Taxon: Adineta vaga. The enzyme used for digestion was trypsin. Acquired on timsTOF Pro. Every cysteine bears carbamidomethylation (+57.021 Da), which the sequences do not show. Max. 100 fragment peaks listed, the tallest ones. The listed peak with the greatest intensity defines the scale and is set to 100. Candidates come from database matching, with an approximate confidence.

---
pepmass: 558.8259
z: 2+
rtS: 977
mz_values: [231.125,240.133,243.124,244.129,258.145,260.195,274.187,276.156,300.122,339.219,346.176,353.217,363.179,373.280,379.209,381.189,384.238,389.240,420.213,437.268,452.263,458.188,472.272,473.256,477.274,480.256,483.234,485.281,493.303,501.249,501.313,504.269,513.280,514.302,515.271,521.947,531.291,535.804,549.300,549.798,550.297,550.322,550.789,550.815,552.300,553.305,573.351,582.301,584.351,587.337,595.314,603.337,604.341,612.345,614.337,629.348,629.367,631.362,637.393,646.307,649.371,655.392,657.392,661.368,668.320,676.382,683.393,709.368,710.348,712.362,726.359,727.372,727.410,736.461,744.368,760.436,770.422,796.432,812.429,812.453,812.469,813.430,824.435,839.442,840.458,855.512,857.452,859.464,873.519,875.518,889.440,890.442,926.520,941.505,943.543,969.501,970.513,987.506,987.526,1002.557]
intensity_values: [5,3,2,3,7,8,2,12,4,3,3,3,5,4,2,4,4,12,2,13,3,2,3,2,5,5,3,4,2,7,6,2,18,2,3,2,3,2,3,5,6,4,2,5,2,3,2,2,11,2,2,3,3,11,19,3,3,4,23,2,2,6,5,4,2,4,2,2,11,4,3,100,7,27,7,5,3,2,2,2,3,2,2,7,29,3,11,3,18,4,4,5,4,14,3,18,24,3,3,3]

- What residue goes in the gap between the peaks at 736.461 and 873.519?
  The residue mass of histidine (H) is 137.059, which matches the gap of 137.058.

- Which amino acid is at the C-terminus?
  The residue is lysine (K).

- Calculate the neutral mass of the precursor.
  Applying (m/z − 1.00728) × 2 yields 1115.637 Da.

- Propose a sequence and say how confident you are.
  DKHVTYLLK
Probability: 0.99

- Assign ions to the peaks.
  y2 at 260.195 | y3 at 373.280 | y5 at 637.393 | y6 at 736.461 | y7 at 873.519 | y7++ at 437.268 | y8++ at 501.313 | b2 at 244.129 | b3 at 381.189 | b4 at 480.256 | b6 at 744.368 | b7 at 857.452 | y7-H2O at 855.512 | b3-H2O at 363.179 | b6-H2O at 726.359 | b7-H2O at 839.442 | a4 at 452.263 | internal-VTYL at 477.274 | internal-HVTY at 501.249

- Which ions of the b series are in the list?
  b2, b3, b4, b6 and b7.

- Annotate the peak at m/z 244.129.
  The ion b2 gives the peak at m/z 244.129; it corresponds to the first 2 residues (DK), charge 1+.